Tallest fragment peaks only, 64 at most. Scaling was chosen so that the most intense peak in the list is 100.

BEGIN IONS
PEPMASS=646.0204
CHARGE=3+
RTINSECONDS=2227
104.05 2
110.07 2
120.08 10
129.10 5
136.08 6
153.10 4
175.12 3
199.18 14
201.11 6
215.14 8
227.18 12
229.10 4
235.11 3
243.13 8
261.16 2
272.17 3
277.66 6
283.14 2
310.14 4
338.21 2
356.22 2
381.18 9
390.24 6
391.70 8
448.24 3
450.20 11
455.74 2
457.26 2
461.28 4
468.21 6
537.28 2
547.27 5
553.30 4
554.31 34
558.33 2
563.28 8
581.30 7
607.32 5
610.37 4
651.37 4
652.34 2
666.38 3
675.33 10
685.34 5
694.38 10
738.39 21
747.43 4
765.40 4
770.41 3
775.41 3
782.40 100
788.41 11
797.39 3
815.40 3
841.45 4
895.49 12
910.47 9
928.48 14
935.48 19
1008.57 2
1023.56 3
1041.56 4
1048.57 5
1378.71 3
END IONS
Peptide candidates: {"LLYAPPDASILPMPNAPR": "very high, 99%"}
Elemental formula: C89H142N22O24S
Backbone bonds with an ion: 14 of 17
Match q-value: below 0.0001
Residues whose order the peaks leave open: P6-D7, N15-A16
Peak identities:
M immonium: 104.05
Y immonium: 136.08
y1: 175.12
a2: 199.18
int PM-28: 201.11
b2: 227.18
int PM: 229.10
int YA: 235.11
y2: 272.17
y5^2+: 277.66
int PNA: 283.14
int PPD: 310.14
int APPD: 381.18
b3: 390.24
y7^2+: 391.70
y8^2+: 448.24
y4: 457.26
b4: 461.28
int PPDAS: 468.21
y5-17: 537.28
y5: 554.31
b5: 558.33
int PPDASI: 581.30
y6: 685.34
y14^2+: 738.39
b7: 770.41
y7: 782.40
b8: 841.45
y8: 895.49
b9-18: 910.47
b9: 928.48
y9: 1008.57
b10-18: 1023.56
b10: 1041.56
y13: 1378.71
Probable co-eluting peptide: ELIFLQSMGPR [z=2] - b2 243.13, b3 356.22, y5 547.27, y6 675.33, y7 788.41, y8 935.48, y9 1048.57

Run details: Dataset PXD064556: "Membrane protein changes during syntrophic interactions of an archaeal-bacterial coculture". The study covers Nitratidesulfovibrio vulgaris str. Hildenborough and Methanococcus maripaludis S2. The sample: material: whole cells; medium: CCMA medium, anaerobic, 37 °C; time: stationary phase. enzyme=trypsin. Spectra were acquired by HCD fragmentation; the instrument was Orbitrap Exploris 480.